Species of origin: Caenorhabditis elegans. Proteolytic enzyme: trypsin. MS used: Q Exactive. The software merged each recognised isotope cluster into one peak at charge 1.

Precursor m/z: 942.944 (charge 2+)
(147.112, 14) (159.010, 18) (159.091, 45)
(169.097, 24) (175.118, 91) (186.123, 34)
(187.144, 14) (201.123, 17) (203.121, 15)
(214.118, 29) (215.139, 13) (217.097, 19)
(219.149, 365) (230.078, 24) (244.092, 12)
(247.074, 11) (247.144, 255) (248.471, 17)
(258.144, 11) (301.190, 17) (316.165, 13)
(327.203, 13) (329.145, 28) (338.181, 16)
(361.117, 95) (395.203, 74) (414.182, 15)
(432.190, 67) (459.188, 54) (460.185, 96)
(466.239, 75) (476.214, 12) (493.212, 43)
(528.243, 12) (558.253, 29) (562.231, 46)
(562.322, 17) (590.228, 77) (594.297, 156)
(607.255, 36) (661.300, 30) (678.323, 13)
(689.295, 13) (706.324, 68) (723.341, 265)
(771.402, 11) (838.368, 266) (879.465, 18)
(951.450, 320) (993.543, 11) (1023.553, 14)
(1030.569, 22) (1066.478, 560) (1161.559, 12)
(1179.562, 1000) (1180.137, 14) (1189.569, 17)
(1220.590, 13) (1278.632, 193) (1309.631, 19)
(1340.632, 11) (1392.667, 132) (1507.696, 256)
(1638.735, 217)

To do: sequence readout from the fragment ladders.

The precursor, m/z 942.944 with charge state 2+, has neutral mass 1883.873 Da.

For the y series, read from the C-terminus and start from water plus a proton (19.018):
y1 175.118: +156.100 = R
y2 338.181: +163.063 = Y
y3 395.203: +57.022 = G
y4 466.239: +71.036 = A
y? 594.297: +128.058 = possibly Q, or A + G
y? 723.341: +129.044 = E
y? 838.368: +115.027 = D
y? 951.450: +113.082 = L/I
y? 1066.478: +115.028 = D
y? 1179.562: +113.084 = L/I
y? 1278.632: +99.070 = V
y? 1392.667: +114.035 = N
y? 1507.696: +115.029 = D
y? 1638.735: +131.039 = M
The last y ion falls 246.15 short of MH+, which corresponds to possibly F + V

Starting from a proton (1.007), the b series reads from the N-terminus:
b2 247.144: +246.137 = possibly F + V
b4 493.212: +246.068 = possibly D + M
b5 607.255: +114.043 = N
b6 706.324: +99.069 = V

From these steps alone: (246.137 Da)MDNVLDLDE(128.058 Da)AGYR. Leu and Ile weigh the same, so both are written L.

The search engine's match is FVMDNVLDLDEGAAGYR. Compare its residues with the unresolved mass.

246.137: FV, 246.137 by calculation
128.058: GA, 128.059 by calculation
Peptide mass: 1883.872 Da (calculated).

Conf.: 0.99
Assignments:
* 175.12 = y1
* 338.18 = y2
* 395.20 = y3
* 466.24 = y4
* 594.30 = y6
* 723.34 = y7
* 838.37 = y8
* 951.45 = y9
* 1066.48 = y10
* 1179.56 = y11
* 1278.63 = y12
* 1392.67 = y13
* 1507.70 = y14
* 1638.74 = y15
* 247.14 = b2
* 493.21 = b4
* 607.26 = b5
* 706.32 = b6
* 1161.56 = y11-H2O
* 590.23 = b5-NH3
* 689.30 = b6-NH3
* 219.15 = a2
* 678.32 = a6
* 186.12 = int(NV-CO)
* 214.12 = int(NV)
* 230.08 = int(DN)
* 247.07 = int(MD)
* 327.20 = int(NVL)
* 329.15 = int(DNV)
* 361.12 = int(MDN)
* 460.19 = int(VMDN)